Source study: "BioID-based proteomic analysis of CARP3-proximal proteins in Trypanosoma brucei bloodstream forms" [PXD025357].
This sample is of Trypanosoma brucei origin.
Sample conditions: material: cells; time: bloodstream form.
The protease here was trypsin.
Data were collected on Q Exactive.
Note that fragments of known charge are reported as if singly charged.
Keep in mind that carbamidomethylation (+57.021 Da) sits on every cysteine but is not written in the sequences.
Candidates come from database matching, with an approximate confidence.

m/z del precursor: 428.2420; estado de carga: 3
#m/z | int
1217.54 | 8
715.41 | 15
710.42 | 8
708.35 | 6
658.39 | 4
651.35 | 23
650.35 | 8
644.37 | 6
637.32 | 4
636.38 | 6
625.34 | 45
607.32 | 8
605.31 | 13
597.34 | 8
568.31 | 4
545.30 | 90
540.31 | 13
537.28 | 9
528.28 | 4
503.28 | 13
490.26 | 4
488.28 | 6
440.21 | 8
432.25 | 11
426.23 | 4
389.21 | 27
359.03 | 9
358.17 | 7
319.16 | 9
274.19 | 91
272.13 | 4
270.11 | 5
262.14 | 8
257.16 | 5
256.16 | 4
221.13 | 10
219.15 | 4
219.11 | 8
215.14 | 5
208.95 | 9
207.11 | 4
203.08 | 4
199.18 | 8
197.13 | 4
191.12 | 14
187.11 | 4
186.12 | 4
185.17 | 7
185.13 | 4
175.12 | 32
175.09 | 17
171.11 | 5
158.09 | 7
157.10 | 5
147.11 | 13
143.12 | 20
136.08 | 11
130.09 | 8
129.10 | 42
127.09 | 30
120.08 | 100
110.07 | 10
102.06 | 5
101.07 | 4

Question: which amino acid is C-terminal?
Arginine, i.e. R.

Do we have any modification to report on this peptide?
No, there is none to report.

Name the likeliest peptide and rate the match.
- GKDGPLGIGVDVR - 99%

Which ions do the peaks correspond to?
175.12 (y1), 274.19 (y2), 389.21 (y3), 488.28 (y4), 545.30 (y5), 658.39 (y6), 715.41 (y7), 186.12 (b2), 358.17 (b4), 568.31 (b6), 158.09 (y1-NH3), 257.16 (y2-NH3), 528.28 (y5-NH3), 219.11 (b5-H2O(2+)), 607.32 (b7-H2O), 540.31 (a6), 270.11 (internal DGP), 272.13 (internal GVD)

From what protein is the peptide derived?
DNA sliding clamp PCNA (Tb09.160.3710, Q38F34), residues 219 to 231.